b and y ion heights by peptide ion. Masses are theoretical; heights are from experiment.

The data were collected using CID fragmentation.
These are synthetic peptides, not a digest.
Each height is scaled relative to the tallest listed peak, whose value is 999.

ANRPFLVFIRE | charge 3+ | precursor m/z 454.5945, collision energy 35
282.661 280 y4++
304.162 60 y2
332.195 310 y5++
342.188 60 b3
350.200 340 b6++
388.737 50 y6++
399.735 999 b7++
417.246 310 y3
439.241 60 b4
473.269 310 b8++
510.797 20 y8++
529.811 60 b9++
564.314 759 y4
586.310 50 b5
588.848 30 y9++
607.861 70 b10++
645.870 10 y10++
663.382 180 y5
699.394 220 b6
776.466 20 y6
798.462 120 b7

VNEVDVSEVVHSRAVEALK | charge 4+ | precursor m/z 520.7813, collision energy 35
214.119 110 b2
331.234 20 y3
337.530 10 y9+++
343.161 80 b3
403.575 30 y11+++
437.261 30 y8++
442.230 50 b4
446.589 20 y12+++
475.600 60 y13+++
484.248 20 b13+++
505.791 130 y9++
507.927 10 b14+++
508.623 190 y14+++
540.950 60 b15+++
546.965 240 y15+++
555.325 120 y10++
557.257 30 b5
579.988 589 y16+++
583.964 10 b16+++
604.859 110 y11++
607.643 10 b17+++
623.002 999 y17+++
630.382 30 y6
645.337 20 b18+++
656.325 60 b6
661.016 819 y18+++
669.380 110 y12++
712.896 320 y13++
762.431 40 y14++
819.944 170 y15++
869.478 90 y16++
872.400 10 b8
910.961 10 b17++

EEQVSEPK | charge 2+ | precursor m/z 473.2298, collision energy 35
230.624 20 y4++
244.166 260 y2
259.092 20 b2
344.187 80 y6++
373.208 310 y3
387.151 30 b3
408.709 20 y7++
460.240 999 y4
559.309 170 y5
573.251 70 b5
687.367 50 y6
702.294 240 b6

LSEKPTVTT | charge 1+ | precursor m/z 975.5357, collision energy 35
330.166 30 b3
458.261 70 b4
518.282 270 y5
555.314 70 b5
646.377 110 y6
656.361 80 b6
755.430 999 b7
775.420 50 y7
856.477 500 b8
862.452 10 y8

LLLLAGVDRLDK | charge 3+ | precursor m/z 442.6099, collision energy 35
227.175 100 b2
340.259 20 b3
401.725 20 y7++
437.243 30 y8++
493.785 70 y9++
550.327 999 y10++
606.869 70 y11++

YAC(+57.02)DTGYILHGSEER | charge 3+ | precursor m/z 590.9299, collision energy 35
235.108 80 b2
304.162 10 y2
357.662 30 y6++
395.138 60 b3
414.204 10 y7++
470.746 30 y8++
510.165 20 b4
520.236 10 y4
552.278 20 y9++
577.258 50 y5
580.788 100 y10++
611.213 10 b5
631.312 80 y11++
669.793 20 b12++
688.826 290 y12++
714.317 30 y6
734.314 10 b13++
768.841 999 y13++
798.835 20 b14++
804.360 180 y14++
827.401 20 y7

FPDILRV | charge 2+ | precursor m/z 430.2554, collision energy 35
245.128 100 b2
274.187 30 y2
356.721 999 y6++
360.155 40 b3
371.716 90 b6++
387.271 110 y3
473.239 30 b4
500.355 80 y4
615.382 410 y5
712.435 130 y6